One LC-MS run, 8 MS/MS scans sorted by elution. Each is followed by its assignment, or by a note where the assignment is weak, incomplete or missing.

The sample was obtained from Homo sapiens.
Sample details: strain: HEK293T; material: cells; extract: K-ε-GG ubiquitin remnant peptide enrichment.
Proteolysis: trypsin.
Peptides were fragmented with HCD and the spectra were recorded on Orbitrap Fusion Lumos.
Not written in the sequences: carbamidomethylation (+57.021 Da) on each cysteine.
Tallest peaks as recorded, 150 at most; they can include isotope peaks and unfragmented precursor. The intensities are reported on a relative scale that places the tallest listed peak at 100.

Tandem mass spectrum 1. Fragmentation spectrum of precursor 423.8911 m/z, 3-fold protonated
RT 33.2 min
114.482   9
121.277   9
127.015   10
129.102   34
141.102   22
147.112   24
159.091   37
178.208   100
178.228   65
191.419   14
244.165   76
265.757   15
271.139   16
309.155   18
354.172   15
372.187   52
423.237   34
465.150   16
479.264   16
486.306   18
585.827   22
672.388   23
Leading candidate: KQDPEWK(gg)PK
Match confidence: very high, 99%
Assignments: y1-H2O (129.102); y1 (147.112); immonium W (159.091); y2 (244.165); b3 (372.187); y3 (486.306); y4 (672.388)

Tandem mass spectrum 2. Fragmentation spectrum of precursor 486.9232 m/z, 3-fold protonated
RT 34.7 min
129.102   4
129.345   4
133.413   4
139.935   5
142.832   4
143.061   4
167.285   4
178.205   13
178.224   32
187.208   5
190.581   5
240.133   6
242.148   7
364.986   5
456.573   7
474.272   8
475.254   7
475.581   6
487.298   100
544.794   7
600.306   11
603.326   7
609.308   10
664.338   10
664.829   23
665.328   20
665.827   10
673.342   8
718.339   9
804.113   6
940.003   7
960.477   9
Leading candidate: IQEKK(gg)DEDIAR
Match confidence: high, 90%
Alternatives: IQEK(gg)KDEDIAR, very low, 10%
Same sequence; the site is what is uncertain.
Assignments (top candidate): b2 (242.148); y4 (474.272); y8^2 (544.794); y9-H2O^2 (600.306); y9^2 (609.308); y10-H2O^2 (664.338); y10-NH3^2 (664.829); y10-NH3^2 M+1 (665.328); y10-NH3^2 M+2 (665.827); y10^2 (673.342); y6 (718.339); y7 (960.477)

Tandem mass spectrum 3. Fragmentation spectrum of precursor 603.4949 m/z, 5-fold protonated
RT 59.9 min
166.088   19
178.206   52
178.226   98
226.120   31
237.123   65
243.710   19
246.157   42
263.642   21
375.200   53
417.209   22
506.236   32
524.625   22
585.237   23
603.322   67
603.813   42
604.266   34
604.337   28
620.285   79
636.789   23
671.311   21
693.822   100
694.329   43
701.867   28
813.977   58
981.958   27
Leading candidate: TYEEGLKHEANNPQLK(gg)EGLQNMEAR
Match confidence: low, 60%
Alternatives: TYEEGLK(gg)HEANNPQLKEGLQNMEAR, very low, 30%
Same sequence; the site is what is uncertain.
Assignments (top candidate): int. PQ (226.120); a2 (237.123); y2 (246.157); y3 (375.200); y4 (506.236); y5 (620.285); b11^2 (636.789); b12^2 (693.822); b12^2 M+1 (694.329); y11^2 (701.867)

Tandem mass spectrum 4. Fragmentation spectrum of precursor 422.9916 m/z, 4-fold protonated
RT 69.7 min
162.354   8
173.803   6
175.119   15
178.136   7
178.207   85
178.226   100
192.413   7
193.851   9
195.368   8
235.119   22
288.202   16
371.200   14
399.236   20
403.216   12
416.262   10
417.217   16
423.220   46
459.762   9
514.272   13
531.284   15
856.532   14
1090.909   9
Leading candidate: AGK(gg)LDPHLVLDQLR
Match confidence: high, 90%
Assignments: y1 (175.119); y2 (288.202); b3 (371.200); y3-NH3 (399.236); y3 (416.262); b7^2 (417.217); y4 (531.284); y7 (856.532)

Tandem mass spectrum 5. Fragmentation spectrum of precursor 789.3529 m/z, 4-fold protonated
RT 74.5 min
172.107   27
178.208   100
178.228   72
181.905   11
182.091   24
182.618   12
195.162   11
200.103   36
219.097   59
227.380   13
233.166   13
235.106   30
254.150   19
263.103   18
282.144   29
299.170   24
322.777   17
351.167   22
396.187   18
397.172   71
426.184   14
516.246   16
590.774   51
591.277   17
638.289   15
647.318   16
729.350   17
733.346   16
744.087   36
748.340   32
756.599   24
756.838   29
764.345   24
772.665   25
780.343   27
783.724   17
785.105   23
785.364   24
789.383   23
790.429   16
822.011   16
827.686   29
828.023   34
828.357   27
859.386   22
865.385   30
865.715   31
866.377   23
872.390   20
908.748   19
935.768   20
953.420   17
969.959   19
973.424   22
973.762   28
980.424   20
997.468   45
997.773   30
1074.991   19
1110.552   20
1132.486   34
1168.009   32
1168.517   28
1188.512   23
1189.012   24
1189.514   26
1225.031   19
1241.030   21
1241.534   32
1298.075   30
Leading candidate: QAVDFLSNEGHIYSTVDDDHFK(gg)STDAE
Match confidence: low, 60%
Assignments: a2 (172.107); b2-H2O (182.091); b2 (200.103); y2 (219.097); b3-NH3 (282.144); b3 (299.170); b4-H2O (396.187); b4-NH3 (397.172); b11-H2O^2 (590.774); b11-H2O^2 M+1 (591.277); b12-H2O^2 (647.318); b13-NH3^2 (729.350); y6 (764.345); parent-NH3^4 (785.105); y21^3 (827.686); y21^3 M+1 (828.023); y21^3 M+2 (828.357); y22^3 (865.385); y22^3 M+1 (865.715); y20-H2O^2 (1188.512); y20-H2O^2 M+1 (1189.012); y20-H2O^2 M+2 (1189.514); y21^2 (1241.030); y21^2 M+1 (1241.534)

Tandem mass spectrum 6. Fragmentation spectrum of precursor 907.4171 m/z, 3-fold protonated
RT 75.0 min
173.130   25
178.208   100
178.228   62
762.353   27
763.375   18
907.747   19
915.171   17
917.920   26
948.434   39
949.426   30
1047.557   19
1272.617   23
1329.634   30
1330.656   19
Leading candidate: SLGTCQDCK(gg)VQGPNLWACLENR
Match confidence: low, 60%
Assignments: a2 (173.130); y6 (762.353); y7 (948.434); y10 (1272.617); y11 (1329.634)

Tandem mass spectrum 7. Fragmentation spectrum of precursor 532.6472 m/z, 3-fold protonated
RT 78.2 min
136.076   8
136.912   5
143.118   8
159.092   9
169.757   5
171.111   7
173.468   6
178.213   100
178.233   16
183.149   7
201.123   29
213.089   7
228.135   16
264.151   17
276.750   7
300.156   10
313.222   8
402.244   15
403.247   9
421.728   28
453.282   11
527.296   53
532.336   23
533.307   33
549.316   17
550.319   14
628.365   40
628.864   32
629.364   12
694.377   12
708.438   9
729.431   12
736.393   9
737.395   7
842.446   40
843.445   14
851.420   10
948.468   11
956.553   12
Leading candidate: GLGLPK(gg)LYLPTGPR
Match confidence: high, 90%
Assignments: immonium Y (136.076); a2 (143.118); b2 (171.111); b3 (228.135); y5^2 (264.151); int. LPK(gg) (453.282); y5 (527.296); y10^2 (628.365); y10^2 M+1 (628.864); y10^2 M+2 (629.364); int. PK(gg)LYL (729.431); b8 (956.553)

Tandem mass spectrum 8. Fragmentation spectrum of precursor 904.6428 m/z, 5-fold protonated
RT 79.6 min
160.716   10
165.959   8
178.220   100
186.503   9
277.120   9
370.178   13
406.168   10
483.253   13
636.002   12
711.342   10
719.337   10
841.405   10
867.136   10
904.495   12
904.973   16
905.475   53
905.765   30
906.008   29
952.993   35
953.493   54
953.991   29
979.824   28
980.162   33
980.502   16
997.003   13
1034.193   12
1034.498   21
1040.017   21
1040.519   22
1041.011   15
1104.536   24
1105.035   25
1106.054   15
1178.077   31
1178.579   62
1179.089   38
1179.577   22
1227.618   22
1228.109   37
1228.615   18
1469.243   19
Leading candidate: SSLTEPTAEVYNQYPSNALVFESSPFNTGSAHVK(gg)HLPETR
Match confidence: low, 60%
Assignments: int. PSNAL (483.253); y16^2 (952.993); y16^2 M+1 (953.493); y16^2 M+2 (953.991); y18^2 (1040.017); y18^2 M+1 (1040.519); y19^2 (1104.536); y19^2 M+1 (1105.035); y20^2 (1178.077); b11 (1178.579); b11 M+1 (1179.577); y21^2 (1227.618); y21^2 M+1 (1228.109); y21^2 M+2 (1228.615)